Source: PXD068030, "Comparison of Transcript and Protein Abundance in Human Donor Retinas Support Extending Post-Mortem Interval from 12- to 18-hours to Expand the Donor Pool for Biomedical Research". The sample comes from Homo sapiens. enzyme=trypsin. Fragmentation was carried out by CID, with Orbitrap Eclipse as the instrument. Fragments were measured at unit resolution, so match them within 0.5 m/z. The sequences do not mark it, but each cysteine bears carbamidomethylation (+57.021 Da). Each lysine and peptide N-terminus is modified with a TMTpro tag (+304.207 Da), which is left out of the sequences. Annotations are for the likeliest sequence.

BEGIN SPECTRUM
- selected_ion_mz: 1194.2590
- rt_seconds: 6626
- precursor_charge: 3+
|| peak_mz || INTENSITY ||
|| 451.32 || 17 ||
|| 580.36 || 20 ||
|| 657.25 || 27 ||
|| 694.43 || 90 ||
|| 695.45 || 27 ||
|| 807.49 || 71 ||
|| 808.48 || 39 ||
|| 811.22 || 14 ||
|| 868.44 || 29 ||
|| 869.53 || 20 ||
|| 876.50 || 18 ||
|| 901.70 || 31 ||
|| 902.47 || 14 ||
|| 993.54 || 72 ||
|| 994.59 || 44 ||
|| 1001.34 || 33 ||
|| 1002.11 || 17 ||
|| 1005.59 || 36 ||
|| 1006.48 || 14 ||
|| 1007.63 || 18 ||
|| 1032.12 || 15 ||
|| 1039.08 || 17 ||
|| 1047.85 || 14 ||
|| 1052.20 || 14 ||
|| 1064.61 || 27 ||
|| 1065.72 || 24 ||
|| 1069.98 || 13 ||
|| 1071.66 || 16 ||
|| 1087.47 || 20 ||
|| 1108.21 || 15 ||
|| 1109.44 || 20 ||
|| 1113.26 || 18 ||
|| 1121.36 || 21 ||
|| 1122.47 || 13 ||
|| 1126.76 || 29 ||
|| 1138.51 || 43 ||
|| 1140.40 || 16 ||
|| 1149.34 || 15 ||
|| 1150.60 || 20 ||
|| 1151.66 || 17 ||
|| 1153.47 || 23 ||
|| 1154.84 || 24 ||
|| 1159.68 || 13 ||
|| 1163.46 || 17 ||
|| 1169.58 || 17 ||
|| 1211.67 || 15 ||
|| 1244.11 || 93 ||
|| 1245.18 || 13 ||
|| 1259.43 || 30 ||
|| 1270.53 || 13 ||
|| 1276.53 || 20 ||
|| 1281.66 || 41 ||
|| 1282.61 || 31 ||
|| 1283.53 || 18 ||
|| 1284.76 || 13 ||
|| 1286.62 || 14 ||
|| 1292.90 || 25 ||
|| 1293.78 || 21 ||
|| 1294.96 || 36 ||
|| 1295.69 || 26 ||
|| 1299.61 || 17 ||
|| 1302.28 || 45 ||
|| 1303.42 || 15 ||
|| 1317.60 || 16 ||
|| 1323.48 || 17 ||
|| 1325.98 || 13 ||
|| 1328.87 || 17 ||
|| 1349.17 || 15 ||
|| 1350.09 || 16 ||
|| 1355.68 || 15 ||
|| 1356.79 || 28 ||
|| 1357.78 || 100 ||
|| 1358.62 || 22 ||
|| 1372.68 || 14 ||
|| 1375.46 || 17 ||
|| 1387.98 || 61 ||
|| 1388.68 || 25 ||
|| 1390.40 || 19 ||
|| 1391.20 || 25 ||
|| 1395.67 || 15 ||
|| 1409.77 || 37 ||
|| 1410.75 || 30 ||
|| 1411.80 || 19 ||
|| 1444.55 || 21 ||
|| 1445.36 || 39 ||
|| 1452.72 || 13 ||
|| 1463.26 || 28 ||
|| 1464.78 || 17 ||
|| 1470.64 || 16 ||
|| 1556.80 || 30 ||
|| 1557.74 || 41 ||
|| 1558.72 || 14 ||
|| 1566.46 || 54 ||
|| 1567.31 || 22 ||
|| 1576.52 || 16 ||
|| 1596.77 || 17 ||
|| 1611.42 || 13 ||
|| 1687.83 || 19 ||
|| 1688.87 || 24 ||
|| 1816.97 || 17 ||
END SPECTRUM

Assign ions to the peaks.
451.32 y1; 580.36 y2; 694.43 y3; 695.45 y3 M+1; 807.49 y4; 808.48 y4 M+1; 876.50 b5; 993.54 y5; 994.59 y5 M+1; 1001.34 b14++; 1005.59 b6; 1006.48 b6 M+1; 1064.61 y6; 1150.60 b7-H2O or y16++; 1259.43 b18++; 1281.66 b8; 1282.61 b8 M+1; 1294.96 b19++; 1387.98 b20++; 1409.77 b9 or y20++; 1556.80 b10; 1687.83 b11; 1688.87 b11 M+1

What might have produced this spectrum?
LEESLEYLQFMQNAEEEEAWINEK (confidence 99%)

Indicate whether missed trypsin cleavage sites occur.
No, none.

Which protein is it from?
Spectrin alpha chain, erythrocytic 1 (SPTA1, P02549), residues 1815 to 1838.